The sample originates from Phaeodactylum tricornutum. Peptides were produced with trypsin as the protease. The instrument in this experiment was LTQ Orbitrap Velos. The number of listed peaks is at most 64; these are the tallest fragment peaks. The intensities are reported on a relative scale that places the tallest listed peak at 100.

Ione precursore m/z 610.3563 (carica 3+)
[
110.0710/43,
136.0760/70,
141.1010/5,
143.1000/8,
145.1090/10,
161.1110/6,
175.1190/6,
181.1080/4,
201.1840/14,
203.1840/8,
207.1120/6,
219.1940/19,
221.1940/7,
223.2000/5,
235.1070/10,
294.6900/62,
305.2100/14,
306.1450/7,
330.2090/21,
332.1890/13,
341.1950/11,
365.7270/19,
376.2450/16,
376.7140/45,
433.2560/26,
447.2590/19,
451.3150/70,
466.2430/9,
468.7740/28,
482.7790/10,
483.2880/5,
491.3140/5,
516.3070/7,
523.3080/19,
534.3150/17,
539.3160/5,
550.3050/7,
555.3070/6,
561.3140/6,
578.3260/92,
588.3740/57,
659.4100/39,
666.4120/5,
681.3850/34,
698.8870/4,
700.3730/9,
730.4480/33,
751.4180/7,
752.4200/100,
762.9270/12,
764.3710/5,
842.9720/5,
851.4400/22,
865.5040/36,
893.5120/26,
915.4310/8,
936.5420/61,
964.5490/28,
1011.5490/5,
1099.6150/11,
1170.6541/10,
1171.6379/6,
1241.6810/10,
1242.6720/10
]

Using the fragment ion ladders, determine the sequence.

Precursor record: m/z 610.3563 | charge 3+ | neutral mass 1828.047 Da.

y series, C-terminal residue first, counted from water plus a proton (19.018):
y1 451.3150: +432.2972 = K(+304.21)
y2 588.3740: +137.0590 = H
y3 659.4100: +71.0360 = A
y4 730.4480: +71.0380 = A
y5 893.5120: +163.0640 = Y
y6 964.5490: +71.0370 = A
From the last y ion to the whole peptide (MH+): 864.51 = unidentified residues

Reading from the N-terminal end, the b series starts at a proton (1.007):
b1 376.2450: +375.2377 = A with the terminal +304.21
b3 534.3150: +158.0700 = a gap that fits A + S, or G + T (order open)
b4 681.3850: +147.0700 = F
b5 752.4200: +71.0350 = A
b6 865.5040: +113.0840 = L/I
b7 936.5420: +71.0380 = A
b8 1099.6150: +163.0730 = Y
b9 1170.6541: +71.0391 = A
b10 1241.6810: +71.0269 = A
Last b ion to MH+ minus water: 569.36 = a gap that fits H + K(+304.21) (order open)

These steps get as far as (+304.21)-A<gap 158.0700>FALAYAAHK(+304.21), leaving the gaps open. Leu and Ile weigh the same, so both are written L.

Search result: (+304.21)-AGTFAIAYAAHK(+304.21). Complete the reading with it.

The gap of 158.0700 is GT, calculated 158.069.
Peptide mass: 1828.046 Da (calculated).

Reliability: 0.99
Fragment assignments: Imm-H (110.0710); Imm-Y (136.0760); int(AY-CO) (207.1120); int(AY) (235.1070); y2++ (294.6900); tag ion (305.2100); int(GTF) (306.1450); y3++ (330.2090); y4++ (365.7270); b1+ (376.2450); y5++ (447.2590); y1+ (451.3150); y6++ (482.7790); b3-H2O+ (516.3070); b3+ (534.3150); y7++ (539.3160); y2+ (588.3740); y3+ (659.4100); b4+ (681.3850); y10++ (698.8870); y4+ (730.4480); b5+ (752.4200); b6+ (865.5040); y5+ (893.5120); b7+ (936.5420); y6+ (964.5490); b8+ (1099.6150); b9+ (1170.6541); b10+ (1241.6810)